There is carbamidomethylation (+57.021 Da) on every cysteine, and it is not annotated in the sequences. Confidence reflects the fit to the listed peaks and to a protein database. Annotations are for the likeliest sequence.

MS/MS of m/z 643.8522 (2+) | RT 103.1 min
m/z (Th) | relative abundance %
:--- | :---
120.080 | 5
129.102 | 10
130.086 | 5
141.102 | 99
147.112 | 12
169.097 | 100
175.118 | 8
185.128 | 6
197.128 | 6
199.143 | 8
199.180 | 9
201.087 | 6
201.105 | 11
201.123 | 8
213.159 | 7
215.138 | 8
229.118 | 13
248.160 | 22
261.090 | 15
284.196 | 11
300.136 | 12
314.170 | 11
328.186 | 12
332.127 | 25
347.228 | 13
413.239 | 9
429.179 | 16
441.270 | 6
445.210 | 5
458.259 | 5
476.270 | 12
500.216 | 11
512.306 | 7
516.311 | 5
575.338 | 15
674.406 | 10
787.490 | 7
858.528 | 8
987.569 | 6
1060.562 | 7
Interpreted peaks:
y1-H2O 129.102
y1-NH3 130.086
a2 141.102
y1 147.112
b2 169.097
internal-AL 185.128
internal-VV 199.143
internal-EA 201.087
internal-VT 201.123
internal-LV 213.159
internal-VE 229.118
y2 248.160
internal-ME 261.090
internal-ALV 284.196
b3 300.136
internal-EAL 314.170
internal-VVE 328.186
internal-AME 332.127
y3 347.228
internal-EALV 413.239
b4 429.179
internal-LVVE 441.270
internal-MEAL 445.210
y4-H2O 458.259
y4 476.270
b5 500.216
y5 575.338
y6 674.406
y7 787.490
y8 858.528
y9 987.569
Candidate peptides:
  [Delta:H(2)C(2)]-AAMEALVVEVTK (0.90)
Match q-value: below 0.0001
Protein: ATP-dependent RNA helicase A (DHX9, Q08211)
Residues: 1105-1116
Precursor neutral mass: 1285.690 Da
Stretches of unproven order: A1-A2

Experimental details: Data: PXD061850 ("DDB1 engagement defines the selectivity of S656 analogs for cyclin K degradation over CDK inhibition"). In terms of species, the sample is from Homo sapiens. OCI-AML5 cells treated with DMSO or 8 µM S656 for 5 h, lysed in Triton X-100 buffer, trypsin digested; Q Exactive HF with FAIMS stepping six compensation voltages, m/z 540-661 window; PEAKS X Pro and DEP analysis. Peptides were produced with trypsin as the protease. Setup: Q Exactive HF, HCD.